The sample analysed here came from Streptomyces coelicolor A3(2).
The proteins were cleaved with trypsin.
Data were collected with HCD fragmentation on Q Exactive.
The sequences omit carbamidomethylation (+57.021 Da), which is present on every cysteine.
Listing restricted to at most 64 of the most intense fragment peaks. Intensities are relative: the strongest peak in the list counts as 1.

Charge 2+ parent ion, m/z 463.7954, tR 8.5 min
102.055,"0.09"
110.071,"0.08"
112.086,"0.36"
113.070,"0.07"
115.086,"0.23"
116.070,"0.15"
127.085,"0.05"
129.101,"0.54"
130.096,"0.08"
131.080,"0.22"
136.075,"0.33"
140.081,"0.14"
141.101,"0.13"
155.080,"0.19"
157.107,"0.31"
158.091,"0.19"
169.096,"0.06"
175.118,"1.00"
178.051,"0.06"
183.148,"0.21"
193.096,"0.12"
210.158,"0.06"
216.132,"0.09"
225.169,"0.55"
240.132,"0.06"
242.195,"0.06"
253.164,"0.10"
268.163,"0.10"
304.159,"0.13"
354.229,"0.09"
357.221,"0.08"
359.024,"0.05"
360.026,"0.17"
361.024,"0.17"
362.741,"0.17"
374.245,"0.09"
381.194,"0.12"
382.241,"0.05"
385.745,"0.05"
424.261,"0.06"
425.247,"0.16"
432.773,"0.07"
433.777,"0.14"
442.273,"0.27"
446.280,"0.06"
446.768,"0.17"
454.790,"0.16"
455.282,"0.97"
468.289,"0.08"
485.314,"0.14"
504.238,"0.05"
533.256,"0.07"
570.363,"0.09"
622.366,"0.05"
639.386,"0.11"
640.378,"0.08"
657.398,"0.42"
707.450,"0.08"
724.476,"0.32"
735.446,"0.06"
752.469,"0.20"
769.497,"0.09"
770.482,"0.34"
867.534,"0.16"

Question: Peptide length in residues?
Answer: A total of 8 residues.

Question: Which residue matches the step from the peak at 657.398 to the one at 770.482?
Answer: The residue mass of leucine or isoleucine (L/I) is 113.084, which matches the gap of 113.084.

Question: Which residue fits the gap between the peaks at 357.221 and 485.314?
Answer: The gap is 128.093, which matches lysine (K), residue mass 128.095.

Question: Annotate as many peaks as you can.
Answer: 175.118 [y1], 442.273 [y4], 570.363 [y5], 657.398 [y6], 770.482 [y7], 385.745 [y7++], 357.221 [b3], 485.314 [b4], 639.386 [b6], 752.469 [b7], 157.107 [y1-H2O], 158.091 [y1-NH3], 424.261 [y4-H2O], 425.247 [y4-NH3], 640.378 [y6-NH3], 253.164 [b2-NH3], 468.289 [b4-NH3], 622.366 [b6-NH3], 735.446 [b7-NH3], 242.195 [a2], 724.476 [a7], 454.790 [parent-H2O++], 455.282 [parent-NH3++], 127.085 [internal PG-CO], 155.080 [internal PG], 216.132 [internal SK], 268.163 [internal PGL], 112.086 [Imm-R-NH3]

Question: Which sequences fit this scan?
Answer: RISKPGLR (99%)